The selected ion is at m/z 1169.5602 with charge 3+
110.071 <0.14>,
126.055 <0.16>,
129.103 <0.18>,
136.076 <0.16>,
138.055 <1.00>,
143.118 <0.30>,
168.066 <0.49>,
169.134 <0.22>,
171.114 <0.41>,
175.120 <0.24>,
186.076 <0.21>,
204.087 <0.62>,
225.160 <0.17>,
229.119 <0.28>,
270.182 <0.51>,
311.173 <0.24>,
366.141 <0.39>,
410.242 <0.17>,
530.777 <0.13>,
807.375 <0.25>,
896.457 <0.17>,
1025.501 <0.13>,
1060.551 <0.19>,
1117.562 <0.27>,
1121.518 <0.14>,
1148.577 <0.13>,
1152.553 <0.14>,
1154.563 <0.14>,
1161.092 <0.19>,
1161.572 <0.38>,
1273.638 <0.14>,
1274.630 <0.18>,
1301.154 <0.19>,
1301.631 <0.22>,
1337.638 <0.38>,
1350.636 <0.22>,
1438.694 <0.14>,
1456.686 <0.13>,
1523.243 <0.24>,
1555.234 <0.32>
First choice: GHQGEQGLP(ox)GFSTSGSSSFGLNLQGPP(ox)GPP(ox)GPQGPK
Confidence in the match: 25%
Fragment matches: y32-H2O++ (1555.234); y12 (1117.562); b8 (807.375); y28++ (1350.636); y11 (1060.551); y1-H2O (129.103); imm H (110.071); y24++ (1148.577); y11++ (530.777)

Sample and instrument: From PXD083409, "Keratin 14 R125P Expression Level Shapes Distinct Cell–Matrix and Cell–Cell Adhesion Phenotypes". Sample origin: Homo sapiens. Experimental condition: material: integrin adhesion complexes from keratinocytes; time: 72 h culture; extract: DTBP-crosslinked integrin adhesion complex isolation, in-gel trypsin digestion. Proteolysis was carried out with trypsin. MS instrument: Q Exactive HF.